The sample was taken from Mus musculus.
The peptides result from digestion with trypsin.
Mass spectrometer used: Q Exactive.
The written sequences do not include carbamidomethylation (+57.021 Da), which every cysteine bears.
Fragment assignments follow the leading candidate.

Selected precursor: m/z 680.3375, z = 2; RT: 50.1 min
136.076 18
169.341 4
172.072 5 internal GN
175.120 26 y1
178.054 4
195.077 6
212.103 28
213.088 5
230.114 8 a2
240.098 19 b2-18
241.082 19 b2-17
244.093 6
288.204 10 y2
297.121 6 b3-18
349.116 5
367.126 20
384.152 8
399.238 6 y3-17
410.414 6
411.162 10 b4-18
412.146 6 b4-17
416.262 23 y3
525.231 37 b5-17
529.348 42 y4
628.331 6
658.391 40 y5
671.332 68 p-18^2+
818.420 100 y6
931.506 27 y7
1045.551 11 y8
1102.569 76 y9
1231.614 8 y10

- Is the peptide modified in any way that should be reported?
  No, none.

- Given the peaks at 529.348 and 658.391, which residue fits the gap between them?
  Difference 129.043, in line with glutamate (E) (residue mass 129.043).

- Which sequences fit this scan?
  - QEGNLCELQIR	very high